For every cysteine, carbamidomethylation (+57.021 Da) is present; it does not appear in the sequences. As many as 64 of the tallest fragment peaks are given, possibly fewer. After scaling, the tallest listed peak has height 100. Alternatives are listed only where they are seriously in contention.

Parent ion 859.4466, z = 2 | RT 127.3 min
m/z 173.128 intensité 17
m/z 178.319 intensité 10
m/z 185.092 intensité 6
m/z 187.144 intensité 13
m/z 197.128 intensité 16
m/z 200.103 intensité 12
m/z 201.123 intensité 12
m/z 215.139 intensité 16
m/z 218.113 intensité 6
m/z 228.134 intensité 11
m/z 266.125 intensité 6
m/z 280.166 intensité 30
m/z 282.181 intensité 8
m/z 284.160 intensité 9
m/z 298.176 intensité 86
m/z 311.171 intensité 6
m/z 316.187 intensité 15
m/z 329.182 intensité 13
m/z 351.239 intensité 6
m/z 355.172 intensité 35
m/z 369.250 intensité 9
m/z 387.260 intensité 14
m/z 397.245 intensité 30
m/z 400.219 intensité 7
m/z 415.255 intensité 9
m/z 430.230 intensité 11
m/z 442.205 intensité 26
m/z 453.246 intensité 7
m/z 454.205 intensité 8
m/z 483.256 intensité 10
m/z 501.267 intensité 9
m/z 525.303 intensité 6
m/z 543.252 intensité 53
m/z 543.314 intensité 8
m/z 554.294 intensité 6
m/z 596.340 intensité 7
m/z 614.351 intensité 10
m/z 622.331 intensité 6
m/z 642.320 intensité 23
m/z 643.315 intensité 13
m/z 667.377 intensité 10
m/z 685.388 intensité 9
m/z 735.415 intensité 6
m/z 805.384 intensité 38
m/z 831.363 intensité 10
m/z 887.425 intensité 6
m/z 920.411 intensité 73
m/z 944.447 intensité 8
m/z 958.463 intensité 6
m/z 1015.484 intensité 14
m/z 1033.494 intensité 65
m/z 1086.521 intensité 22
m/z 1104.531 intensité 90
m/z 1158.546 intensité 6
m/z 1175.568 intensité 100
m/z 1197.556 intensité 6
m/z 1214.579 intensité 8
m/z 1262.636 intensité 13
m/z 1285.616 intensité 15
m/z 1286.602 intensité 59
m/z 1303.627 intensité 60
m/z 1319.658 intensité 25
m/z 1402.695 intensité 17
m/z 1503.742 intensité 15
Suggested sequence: ITTVQAAIDYVTSHQA [90%]
Precursor mass error: +6.0 ppm; Share of listed intensity explained: 84%; Backbone bonds with an ion: 13 of 15; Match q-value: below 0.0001; Residues whose order the peaks leave open: I1-T2, Q15-A16
Annotation:
173.128  TV-28 internal
187.144  a2
197.128  b2-18
200.103  y2-18
201.123  TV internal
215.139  b2
218.113  y2
228.134  VQ internal
266.125  HQ internal
298.176  b3-18
311.171  TVQ-18 internal
316.187  b3
329.182  TVQ internal
355.172  y3
387.260  a4
397.245  b4-18
400.219  TVQA internal
415.255  b4
430.230  TTVQ internal
442.205  y4
454.205  TSHQ internal
525.303  b5-18
543.252  y5
543.314  b5
596.340  b6-18
614.351  b6
642.320  y6
643.315  y12-18^2
667.377  b7-18
685.388  b7
805.384  y7
920.411  y8
1015.484  y9-18
1033.494  y9
1086.521  y10-18
1104.531  y10
1158.546  y11-17
1175.568  y11
1285.616  y12-18
1286.602  y12-17
1303.627  y12
1402.695  y13
1503.742  y14

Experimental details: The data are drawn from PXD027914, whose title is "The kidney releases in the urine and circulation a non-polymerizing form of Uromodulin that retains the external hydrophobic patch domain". Recorded for this sample: organism: Homo sapiens; method: Orbitrap Fusion Lumos, trypsin digest, EThcD. Proteins were subjected to digestion with trypsin. The method of fragmentation was HCD.